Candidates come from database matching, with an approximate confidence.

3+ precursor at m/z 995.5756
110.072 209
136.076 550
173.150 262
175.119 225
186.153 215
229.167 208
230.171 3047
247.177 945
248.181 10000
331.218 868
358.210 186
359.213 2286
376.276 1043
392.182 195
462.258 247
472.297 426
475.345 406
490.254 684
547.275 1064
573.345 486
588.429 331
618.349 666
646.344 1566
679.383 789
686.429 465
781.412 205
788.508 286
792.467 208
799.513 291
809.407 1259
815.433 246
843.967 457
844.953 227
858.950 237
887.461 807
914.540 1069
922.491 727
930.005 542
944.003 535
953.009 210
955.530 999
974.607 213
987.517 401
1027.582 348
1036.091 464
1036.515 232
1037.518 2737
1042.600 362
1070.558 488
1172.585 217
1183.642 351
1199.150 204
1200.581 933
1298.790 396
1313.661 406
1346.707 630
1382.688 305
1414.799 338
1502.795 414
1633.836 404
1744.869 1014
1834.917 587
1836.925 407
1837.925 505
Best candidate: (tmt)-ELTLLDQPYIRDPNISVAELVK(tmt), 99%
PTMs: a TMT 6/10/11-plex tag on the N-terminus and a TMT 6/10/11-plex tag on K22
Molecular formula: C130[13C]8H228N30[15N]2O40
Mass error: +1.7 ppm
Backbone bonds with an ion: 13 of 21
Observed mass: 2983.705 Da
Stretches of unproven order: P8-D12, P13-I15, S16-V17, A18-E19
Explained peaks:
110.072 209 "?"
136.076 550 "Y immonium"
173.150 262 "?"
175.119 225 "?"
186.153 215 "?"
229.167 208 "?"
230.171 3047 "cleaved tag"
247.177 945 "?"
248.181 10000 "?"
331.218 868 "a1"
358.210 186 "?"
359.213 2286 "b1"
376.276 1043 "y1"
392.182 195 "?"
462.258 247 "?"
472.297 426 "b2"
475.345 406 "y2"
490.254 684 "?"
547.275 1064 "?"
573.345 486 "b3"
588.429 331 "y3"
618.349 666 "?"
646.344 1566 "?"
679.383 789 "?"
686.429 465 "b4"
781.412 205 "?"
788.508 286 "y5"
792.467 208 "?"
799.513 291 "b5"
809.407 1259 "?"
815.433 246 "?"
843.967 457 "b12++"
844.953 227 "?"
858.950 237 "?"
887.461 807 "?"
914.540 1069 "b6"
922.491 727 "?"
930.005 542 "?"
944.003 535 "?"
953.009 210 "?"
955.530 999 "?"
974.607 213 "y7"
987.517 401 "?"
1027.582 348 "y16-NH3++"
1036.091 464 "y16++"
1036.515 232 "?"
1037.518 2737 "?"
1042.600 362 "b7"
1070.558 488 "?"
1172.585 217 "?"
1183.642 351 "?"
1199.150 204 "b19++"
1200.581 933 "?"
1298.790 396 "y10"
1313.661 406 "?"
1346.707 630 "?"
1382.688 305 "?"
1414.799 338 "?"
1502.795 414 "?"
1633.836 404 "?"
1744.869 1014 "?"
1834.917 587 "?"
1836.925 407 "?"
1837.925 505 "?"

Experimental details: Derived from Synechococcus elongatus PCC 7942 = FACHB-805. Sample conditions: strain: PCC 7942; method: TMT labelling, nanoLC-MS/MS Q Exactive HF-X, HCD DDA; mixed conditions: uninduced, 2 h induced, 4 h induced degron system (3 replicates each). The protease here was trypsin.